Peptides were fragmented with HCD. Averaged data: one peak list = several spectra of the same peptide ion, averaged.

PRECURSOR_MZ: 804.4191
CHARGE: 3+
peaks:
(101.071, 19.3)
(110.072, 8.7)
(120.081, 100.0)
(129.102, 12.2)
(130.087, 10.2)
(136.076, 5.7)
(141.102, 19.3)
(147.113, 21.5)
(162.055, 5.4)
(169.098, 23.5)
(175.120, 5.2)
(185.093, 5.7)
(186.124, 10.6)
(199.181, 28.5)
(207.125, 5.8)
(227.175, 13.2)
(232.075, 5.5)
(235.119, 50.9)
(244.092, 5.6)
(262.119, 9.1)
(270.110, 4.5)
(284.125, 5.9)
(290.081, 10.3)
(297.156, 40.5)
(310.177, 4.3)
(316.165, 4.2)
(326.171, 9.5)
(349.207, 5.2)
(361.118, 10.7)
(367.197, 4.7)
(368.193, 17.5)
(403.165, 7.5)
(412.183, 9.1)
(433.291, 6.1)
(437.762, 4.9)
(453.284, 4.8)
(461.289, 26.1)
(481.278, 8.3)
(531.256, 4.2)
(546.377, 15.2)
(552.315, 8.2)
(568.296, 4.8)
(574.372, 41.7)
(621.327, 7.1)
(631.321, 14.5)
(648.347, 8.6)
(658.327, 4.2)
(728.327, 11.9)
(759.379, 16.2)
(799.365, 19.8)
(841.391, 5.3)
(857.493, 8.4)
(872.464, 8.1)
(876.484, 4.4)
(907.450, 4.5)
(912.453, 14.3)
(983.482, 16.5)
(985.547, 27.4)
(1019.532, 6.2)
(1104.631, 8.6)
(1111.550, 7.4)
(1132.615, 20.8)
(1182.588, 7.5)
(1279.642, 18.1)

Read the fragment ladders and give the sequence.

The precursor is at m/z 804.4191, its charge is 3+, and its neutral mass is 2410.235 Da.

y ions read from the C-terminal end; the starting point is water plus a proton (19.018):
y1 147.113: +128.095 = K
y2 326.171: +179.058 = Y(+15.99)
y4 568.296: +242.125 = a mass that would fit E + L/I, or K + N
y? 728.327: +160.031 = a mass that would fit C + G
y? 799.365: +71.038 = A
y? 912.453: +113.088 = L/I
y? 983.482: +71.029 = A
y? 1111.550: +128.068 = Q
y? 1182.588: +71.038 = A
y? 1279.642: +97.054 = P
Last y ion to whole peptide (MH+): 1131.60 = an unread stretch

Take a proton (1.007) as the start and read the b series from the N-terminus:
b2 227.175: +226.168 = a gap consistent with L/I + L/I
b4 461.289: +234.114 = a mass that would fit A + Y, or F + S, or H + P
b5 574.372: +113.083 = L/I
b? 857.493: +283.121 = a mass that would fit P + W
b? 985.547: +128.054 = Q
b? 1132.615: +147.068 = F

Together the steps give <gap 226.168><gap 234.114>L<gap 283.121>QFPAQALA<gap 160.031><gap 242.125>Y[+15.9949]K, with each open stretch written as its mass. L = Leu or Ile.

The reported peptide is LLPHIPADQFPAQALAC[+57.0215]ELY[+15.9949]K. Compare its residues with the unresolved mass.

The gap of 226.168 is LL, calculated 226.168.
The gap of 234.114 is PH, calculated 234.112.
The gap of 283.121 is PAD, calculated 283.117.
The gap of 160.031 is C[+57.0215], calculated 160.031.
The gap of 242.125 is EL, calculated 242.127.
Peptide mass: 2410.236 Da (calculated).

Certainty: 99%
Peak assignments: imm Q 101.071, imm H 110.072, imm F 120.081, y1-H2O 129.102, y1-NH3 130.087, imm Y 136.076, internal PA-CO 141.102, y1 147.113, internal PA 169.098, a2 199.181, internal PH-CO 207.125, b2 227.175, internal AC[+57.0215] 232.075, internal PH 235.119, internal DQ 244.092, internal PAD 284.125, internal C[+57.0215]E 290.081, internal PAQ 297.156, internal FPA 316.165, y2 326.171, internal AC[+57.0215]E 361.118, internal PAQA 368.193, internal C[+57.0215]EL 403.165, internal PADQ 412.183, a4 433.291, b4 461.289, internal PAQAL 481.278, a5 546.377, internal PAQALA 552.315, y4 568.296, b5 574.372, y11-H2O^2 631.321, y5 728.327, y6 799.365, b8 857.493, y7 912.453, y8 983.482, b9 985.547, a10 1104.631, y9 1111.550, b10 1132.615, y10 1182.588, y11 1279.642